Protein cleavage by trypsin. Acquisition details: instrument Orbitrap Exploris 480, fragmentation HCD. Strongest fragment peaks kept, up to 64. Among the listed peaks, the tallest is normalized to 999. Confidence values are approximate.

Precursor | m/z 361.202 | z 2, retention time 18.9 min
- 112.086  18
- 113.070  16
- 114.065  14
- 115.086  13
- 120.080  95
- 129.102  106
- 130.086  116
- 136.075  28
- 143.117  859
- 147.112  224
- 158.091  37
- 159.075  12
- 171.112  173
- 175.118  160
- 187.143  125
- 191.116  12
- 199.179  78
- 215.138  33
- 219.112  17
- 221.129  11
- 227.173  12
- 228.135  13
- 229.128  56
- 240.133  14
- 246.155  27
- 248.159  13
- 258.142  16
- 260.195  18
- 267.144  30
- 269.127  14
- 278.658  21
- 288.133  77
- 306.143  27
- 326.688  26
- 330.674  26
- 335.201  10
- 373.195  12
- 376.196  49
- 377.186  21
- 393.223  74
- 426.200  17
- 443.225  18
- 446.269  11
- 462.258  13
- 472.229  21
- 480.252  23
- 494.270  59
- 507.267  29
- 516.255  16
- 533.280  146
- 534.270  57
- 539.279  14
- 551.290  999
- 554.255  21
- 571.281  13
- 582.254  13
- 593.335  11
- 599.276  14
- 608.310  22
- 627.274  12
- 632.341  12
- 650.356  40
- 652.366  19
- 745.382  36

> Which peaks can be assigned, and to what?
175.118: y1; 246.155: y2; 393.223: y3; 494.270: y4; 551.290: y5; 650.356: y6; 171.112: b2; 228.135: b3; 158.091: y1-NH3; 229.128: y2-NH3; 376.196: y3-NH3; 533.280: y5-H2O; 534.270: y5-NH3; 267.144: y5-H2O++; 143.117: a2; 159.075: internal GT; 191.116: internal FA-CO; 219.112: internal FA; 240.133: internal VGT-H2O; 258.142: internal VGT; 288.133: internal GTF-H2O; 306.143: internal GTF; 112.086: R-NH3 immonium; 120.080: F immonium

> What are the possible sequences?
AVGTFAR
Probability correct: 0.99

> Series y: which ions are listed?
y1, y2, y3, y4, y5 and y6.